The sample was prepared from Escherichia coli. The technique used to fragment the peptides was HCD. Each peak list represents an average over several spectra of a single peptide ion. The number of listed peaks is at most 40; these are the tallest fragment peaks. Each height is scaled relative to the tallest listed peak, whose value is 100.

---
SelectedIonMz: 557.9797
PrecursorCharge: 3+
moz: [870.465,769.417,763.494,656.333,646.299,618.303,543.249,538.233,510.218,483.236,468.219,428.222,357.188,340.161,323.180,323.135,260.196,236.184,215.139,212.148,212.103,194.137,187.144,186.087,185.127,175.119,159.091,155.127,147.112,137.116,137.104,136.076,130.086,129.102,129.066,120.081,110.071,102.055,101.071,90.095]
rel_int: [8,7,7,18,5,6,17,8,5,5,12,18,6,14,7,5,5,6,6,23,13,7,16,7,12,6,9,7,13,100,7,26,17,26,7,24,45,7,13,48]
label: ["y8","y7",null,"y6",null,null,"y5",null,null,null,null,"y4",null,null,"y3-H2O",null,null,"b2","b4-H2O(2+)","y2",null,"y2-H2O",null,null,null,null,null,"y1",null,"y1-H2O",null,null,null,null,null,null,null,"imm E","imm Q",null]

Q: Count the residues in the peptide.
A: A total of 15 residues.

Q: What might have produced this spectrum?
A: {"VK(+8)PNQQVTIIDSEGK(+8)": 0.99}

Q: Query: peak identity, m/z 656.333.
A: The peak at m/z 656.333 belongs to y6, i.e. the last 6 residues (IDSEGK), charge 1+.

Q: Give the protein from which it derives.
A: Large ribosomal subunit assembly factor BipA (bipA, P0DTT0), residues 231 to 245.

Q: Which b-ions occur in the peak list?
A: b2.

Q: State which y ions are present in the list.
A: y1, y2, y4, y5, y6, y7 and y8.